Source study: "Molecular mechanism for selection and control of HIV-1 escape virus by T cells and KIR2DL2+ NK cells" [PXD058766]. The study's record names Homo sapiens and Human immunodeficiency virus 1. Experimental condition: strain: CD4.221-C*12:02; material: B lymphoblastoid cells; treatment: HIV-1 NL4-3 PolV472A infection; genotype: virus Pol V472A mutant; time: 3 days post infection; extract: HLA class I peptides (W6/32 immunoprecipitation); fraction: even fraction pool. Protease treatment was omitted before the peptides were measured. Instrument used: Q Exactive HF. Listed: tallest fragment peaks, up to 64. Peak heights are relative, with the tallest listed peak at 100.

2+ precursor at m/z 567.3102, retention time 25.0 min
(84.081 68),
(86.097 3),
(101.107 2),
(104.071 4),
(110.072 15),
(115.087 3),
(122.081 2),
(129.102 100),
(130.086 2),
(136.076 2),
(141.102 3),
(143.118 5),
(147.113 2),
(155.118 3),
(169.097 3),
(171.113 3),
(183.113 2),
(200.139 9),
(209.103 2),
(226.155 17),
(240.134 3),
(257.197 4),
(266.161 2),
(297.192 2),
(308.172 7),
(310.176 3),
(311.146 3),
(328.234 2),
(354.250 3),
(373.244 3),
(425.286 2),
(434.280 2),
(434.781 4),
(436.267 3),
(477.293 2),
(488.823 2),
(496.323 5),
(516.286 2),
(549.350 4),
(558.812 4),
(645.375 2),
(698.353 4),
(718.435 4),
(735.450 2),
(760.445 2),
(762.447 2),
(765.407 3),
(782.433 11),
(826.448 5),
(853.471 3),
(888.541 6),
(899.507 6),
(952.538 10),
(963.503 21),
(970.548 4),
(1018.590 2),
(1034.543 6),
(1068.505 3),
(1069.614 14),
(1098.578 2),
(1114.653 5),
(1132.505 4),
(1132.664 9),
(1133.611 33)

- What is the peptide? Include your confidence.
  VAHKIM[+15.9949]QKY
Conf.: 99%

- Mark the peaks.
  m/z 310.176: y2
m/z 698.353: y5
m/z 826.448: y6
m/z 963.503: y7
m/z 1034.543: y8
m/z 171.113: b2
m/z 308.172: b3
m/z 436.267: b4
m/z 549.350: b5
m/z 952.538: b8
m/z 762.447: y6-CH4SO
m/z 899.507: y7-CH4SO
m/z 970.548: y8-CH4SO
m/z 760.445: b7-CH4SO
m/z 888.541: b8-CH4SO
m/z 143.118: a2
m/z 1133.611: prec
m/z 84.081: imm. K-NH3
m/z 86.097: imm. L/I
m/z 101.107: imm. K
m/z 110.072: imm. H
m/z 136.076: imm. Y

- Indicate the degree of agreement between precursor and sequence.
  The expected m/z is 567.3104, making the error -0.4 ppm.

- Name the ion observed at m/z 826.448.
  The ion y6 accounts for m/z 826.448: the last 6 residues (KIMQKY), charge 1+.